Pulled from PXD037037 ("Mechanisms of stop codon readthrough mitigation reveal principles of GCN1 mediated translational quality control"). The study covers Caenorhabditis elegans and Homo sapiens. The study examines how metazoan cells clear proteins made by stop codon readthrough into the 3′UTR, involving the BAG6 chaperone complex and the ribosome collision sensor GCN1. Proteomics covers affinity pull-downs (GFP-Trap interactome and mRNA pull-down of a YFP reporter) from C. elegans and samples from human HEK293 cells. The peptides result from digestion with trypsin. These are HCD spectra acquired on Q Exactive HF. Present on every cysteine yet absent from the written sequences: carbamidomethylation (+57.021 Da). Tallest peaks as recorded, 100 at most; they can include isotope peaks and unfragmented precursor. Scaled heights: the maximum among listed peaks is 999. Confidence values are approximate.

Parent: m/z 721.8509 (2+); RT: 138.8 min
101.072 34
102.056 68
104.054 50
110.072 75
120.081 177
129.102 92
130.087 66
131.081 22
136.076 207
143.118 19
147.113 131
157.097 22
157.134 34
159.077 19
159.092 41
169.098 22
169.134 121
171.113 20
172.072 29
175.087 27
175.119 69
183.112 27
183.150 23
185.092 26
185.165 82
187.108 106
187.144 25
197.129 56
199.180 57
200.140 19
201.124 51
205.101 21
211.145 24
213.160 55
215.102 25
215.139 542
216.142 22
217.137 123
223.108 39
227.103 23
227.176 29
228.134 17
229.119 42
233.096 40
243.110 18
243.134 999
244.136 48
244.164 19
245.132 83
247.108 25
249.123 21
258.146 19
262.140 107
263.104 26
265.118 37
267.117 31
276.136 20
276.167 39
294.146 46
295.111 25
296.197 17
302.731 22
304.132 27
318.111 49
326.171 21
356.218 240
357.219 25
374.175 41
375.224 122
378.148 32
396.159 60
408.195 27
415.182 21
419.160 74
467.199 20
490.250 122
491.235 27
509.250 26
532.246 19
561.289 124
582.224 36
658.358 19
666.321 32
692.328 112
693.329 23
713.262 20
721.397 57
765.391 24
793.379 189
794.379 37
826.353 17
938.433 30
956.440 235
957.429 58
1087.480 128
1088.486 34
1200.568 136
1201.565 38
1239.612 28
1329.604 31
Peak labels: 147.113 (y1 +K), 262.140 (y2 +D), 375.224 (y3 +L), 490.250 (y4 +D), 561.289 (y5 +A), 692.328 (y6 +M), 793.379 (y7 +T), 956.440 (y8 +Y), 1087.480 (y9 +M), 1200.568 (y10 +L), 1329.604 (y11 +E), 243.134 (b2 +IE), 356.218 (b3 +L), 129.102 (y1-18), 130.087 (y1-17), 938.433 (y8-18), 215.139 (a2), 201.124 (internal DL-28), 205.101 (internal TM-28), 217.137 (internal LM-28), 229.119 (internal DL), 233.096 (internal TM), 245.132 (internal LM), 247.108 (internal YT-18), 265.118 (internal YT), 267.117 (internal MY-28), 295.111 (internal MY), 304.132 (internal TMA), 318.111 (internal MAD), 374.175 (internal ELM), 378.148 (internal MYT-18), 396.159 (internal MYT), 408.195 (internal LMY), 415.182 (internal ADLD), 419.160 (internal TMAD), 467.199 (internal YTMA), 102.056 (imm. E), 104.054 (imm. M), 136.076 (imm. Y), 216.142 (a2 M+1), 244.136 (b2 M+1), 357.219 (b3 M+1), 693.329 (y6 M+1), 794.379 (y7 M+1), 1088.486 (y9 M+1), 1201.565 (y10 M+1)
Possible sequences: {"IELMYTMADLDK": "99%"}
Mods: none
Formula: C63H103N13O21S2
Monoisotopic mass: 1441.6833 Da
Precursor error: +2.7 ppm
Share of listed intensity explained: 71%
Bond coverage: 11 of 11
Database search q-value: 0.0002
From protein: Mitochondrial import receptor subunit tomm-70 (tomm-70, Q02335)